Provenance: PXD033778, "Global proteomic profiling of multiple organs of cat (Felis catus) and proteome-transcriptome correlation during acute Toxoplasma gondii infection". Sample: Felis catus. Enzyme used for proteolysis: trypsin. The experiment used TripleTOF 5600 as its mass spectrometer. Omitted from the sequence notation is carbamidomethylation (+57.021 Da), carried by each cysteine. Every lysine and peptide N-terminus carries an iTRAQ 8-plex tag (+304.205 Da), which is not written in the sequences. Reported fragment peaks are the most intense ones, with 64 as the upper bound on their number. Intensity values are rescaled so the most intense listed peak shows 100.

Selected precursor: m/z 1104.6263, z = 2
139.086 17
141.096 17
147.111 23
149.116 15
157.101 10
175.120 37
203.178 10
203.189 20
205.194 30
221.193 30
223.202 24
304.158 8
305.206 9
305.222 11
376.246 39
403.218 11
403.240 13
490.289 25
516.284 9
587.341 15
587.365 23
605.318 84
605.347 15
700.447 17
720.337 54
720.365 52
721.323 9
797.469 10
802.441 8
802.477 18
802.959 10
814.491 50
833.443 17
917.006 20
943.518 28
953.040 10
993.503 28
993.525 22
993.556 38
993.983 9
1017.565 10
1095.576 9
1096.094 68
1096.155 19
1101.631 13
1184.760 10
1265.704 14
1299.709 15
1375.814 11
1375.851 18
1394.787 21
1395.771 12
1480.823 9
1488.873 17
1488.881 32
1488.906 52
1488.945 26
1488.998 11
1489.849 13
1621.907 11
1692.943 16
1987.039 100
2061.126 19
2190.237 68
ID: ANDDLKENIAIVER
Match confidence: very strong
Not ruled out: none found
Chemical formula: C81[13C]14H162N26[15N]2O31
Calculated monoisotopic mass: 2207.2371 Da
Matched intensity: 42%
Bond coverage: 12 of 13
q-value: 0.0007
Stretches of unproven order: I11-V12
Explained peaks: y_1 +R = 175.120, y_2 +E = 304.158, y_5 +AIV = 587.341, y_6 +I = 700.447, y_7 +N = 814.491, y_8 +E = 943.518, y_9 +K = 1375.814, y_10 +L = 1488.906, y_11 2+ +D = 802.477, y_13 2+ +ND = 917.006, b_1 +A = 376.246, b_2 +N = 490.289, b_3 +D = 605.318, b_4 +D = 720.337, b_5 +L = 833.443, b_7 +KE = 1394.787, b_9 +NI = 1621.907, b_10 +A = 1692.943, b_12 2+ +IV = 953.040, b_13 2+ +E = 1017.565, b_9-H2O 2+ = 802.441, p-NH3 2+ = 1096.094